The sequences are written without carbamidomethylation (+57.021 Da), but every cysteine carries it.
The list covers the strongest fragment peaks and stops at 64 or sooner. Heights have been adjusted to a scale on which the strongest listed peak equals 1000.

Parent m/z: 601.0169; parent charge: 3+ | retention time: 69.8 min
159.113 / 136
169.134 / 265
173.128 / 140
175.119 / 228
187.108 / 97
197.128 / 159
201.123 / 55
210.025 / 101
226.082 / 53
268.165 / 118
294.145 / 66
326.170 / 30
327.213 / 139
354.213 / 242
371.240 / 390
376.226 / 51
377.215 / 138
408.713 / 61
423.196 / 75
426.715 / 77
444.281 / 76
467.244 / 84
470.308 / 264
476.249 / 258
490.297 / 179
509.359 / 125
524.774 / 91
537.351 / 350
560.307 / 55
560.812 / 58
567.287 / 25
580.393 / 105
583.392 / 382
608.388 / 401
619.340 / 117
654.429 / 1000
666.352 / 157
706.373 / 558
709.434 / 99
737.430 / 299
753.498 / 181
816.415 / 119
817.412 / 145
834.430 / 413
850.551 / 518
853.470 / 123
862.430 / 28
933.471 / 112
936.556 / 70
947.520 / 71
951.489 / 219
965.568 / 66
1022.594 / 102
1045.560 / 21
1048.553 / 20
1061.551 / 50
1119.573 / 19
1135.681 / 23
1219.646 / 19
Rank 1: VSVKDHLGDPVALVPVR (very strong)
Formula: C81H137N23O23 | Precursor mass error: +1.7 ppm | Share of listed intensity explained: 54% | Bond coverage: 11 of 16 | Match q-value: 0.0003 | Protein: Complement C5 isoform X1 (c5, A0A1S3PRG9) | Precursor neutral mass: 1800.029 Da
Peak labels:
| m/z | ion |
|---|---|
| 159.113 | a2 |
| 169.134 | PV-CO internal |
| 175.119 | y1 |
| 187.108 | b2 |
| 197.128 | PV internal |
| 268.165 | b3-H2O |
| 354.213 | y3-NH3 |
| 371.240 | y3 |
| 423.196 | DHLG internal |
| 467.244 | b9-H2O(2+) |
| 470.308 | y4 |
| 476.249 | b9(2+) |
| 524.774 | b10(2+) |
| 583.392 | y5 |
| 654.429 | y6 |
| 666.352 | b6 |
| 753.498 | y7 |
| 850.551 | y8 |
| 933.471 | b9-H2O |
| 951.489 | b9 |
| 965.568 | y9 |
| 1022.594 | y10 |
| 1135.681 | y11 |
Likely also present: RVAPLAENLQSELTTR, 3+, precursor 600.00. Ions: b3 327.213, y3 377.215, y4 490.297, b5 537.351, b6 608.388, y5 619.340, y6 706.373, b7 737.430, y7 834.430, y8 947.520, y9 1061.551

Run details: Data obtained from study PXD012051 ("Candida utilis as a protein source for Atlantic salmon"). Organism(s): Salmo salar. Digest: trypsin. The experiment used Q Exactive as its mass spectrometer.